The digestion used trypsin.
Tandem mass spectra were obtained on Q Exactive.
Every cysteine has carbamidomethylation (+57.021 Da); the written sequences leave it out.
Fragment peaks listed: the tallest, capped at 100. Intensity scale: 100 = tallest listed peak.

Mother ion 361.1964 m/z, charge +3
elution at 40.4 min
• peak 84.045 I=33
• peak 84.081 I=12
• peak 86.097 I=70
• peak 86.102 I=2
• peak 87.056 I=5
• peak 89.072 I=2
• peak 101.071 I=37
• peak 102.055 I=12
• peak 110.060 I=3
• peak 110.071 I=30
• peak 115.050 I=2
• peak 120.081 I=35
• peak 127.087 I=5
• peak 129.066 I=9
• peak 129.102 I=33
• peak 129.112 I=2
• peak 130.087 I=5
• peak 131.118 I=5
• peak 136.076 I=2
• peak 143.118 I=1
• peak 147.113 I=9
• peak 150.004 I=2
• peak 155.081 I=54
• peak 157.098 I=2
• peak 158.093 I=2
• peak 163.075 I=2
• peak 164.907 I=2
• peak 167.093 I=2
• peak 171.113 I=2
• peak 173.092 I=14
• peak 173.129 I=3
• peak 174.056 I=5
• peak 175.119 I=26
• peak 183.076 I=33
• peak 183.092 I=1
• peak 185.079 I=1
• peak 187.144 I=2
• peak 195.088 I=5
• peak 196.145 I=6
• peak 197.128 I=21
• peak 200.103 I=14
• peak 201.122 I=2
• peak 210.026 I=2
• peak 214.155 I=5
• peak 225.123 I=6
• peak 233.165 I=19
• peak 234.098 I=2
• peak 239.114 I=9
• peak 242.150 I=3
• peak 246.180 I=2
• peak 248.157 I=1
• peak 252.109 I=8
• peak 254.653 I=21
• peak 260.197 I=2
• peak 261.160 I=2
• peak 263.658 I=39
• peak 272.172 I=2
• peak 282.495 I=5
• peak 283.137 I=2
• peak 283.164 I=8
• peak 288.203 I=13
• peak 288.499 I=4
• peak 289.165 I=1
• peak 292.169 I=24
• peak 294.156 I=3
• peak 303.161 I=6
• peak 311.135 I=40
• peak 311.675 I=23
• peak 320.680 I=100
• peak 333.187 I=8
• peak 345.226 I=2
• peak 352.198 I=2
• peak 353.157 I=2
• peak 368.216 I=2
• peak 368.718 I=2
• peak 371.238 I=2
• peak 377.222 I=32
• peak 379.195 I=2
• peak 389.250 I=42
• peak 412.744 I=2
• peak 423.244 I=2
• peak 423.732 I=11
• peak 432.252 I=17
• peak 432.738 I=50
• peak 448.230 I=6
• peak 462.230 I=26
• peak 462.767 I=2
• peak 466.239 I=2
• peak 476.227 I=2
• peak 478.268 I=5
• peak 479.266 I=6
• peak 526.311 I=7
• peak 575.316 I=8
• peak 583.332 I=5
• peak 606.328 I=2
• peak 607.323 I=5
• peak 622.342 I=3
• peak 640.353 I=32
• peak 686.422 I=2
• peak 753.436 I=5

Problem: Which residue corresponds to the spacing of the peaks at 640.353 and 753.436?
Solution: The observed gap, 113.083, agrees with the residue mass of leucine or isoleucine (L/I), 113.084.

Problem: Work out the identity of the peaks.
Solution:
Imm-E-H2O 84.05
Imm-L/I 86.10
int(GG-CO) 87.06
Imm-Q 101.07
a1 102.06
Imm-H 110.07
int(GG) 115.05
Imm-R 129.11
int(LG-CO) 143.12
y1-NH3 158.09
int(GH-CO) 167.09
int(LG) 171.11
a2 173.09
y1 175.12
b2-H2O 183.08
int(GH) 195.09
int(AQ) 200.10
int(QL-CO) 214.16
int(HT) 239.11
int(QL) 242.15
int(GGH) 252.11
y4-H2O++ 254.65
y4++ 263.66
y5-H2O++ 283.16
y2 288.20
y5++ 292.17
b3-H2O 311.14
y6-H2O++ 311.68
y6++ 320.68
int(HTL) 352.20
int(GGHT) 353.16
y7-H2O++ 368.22
y3-H2O 371.24
y7++ 377.22
y3 389.25
y8-NH3++ 432.74
y4 526.31
y5 583.33
y6-H2O 622.34
y6 640.35
y7 753.44

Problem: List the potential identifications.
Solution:
#1 EAQLGGHTLR (confidence 99%)

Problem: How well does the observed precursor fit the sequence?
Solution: Since the calculated m/z is 361.1965, the error works out to -0.2 ppm.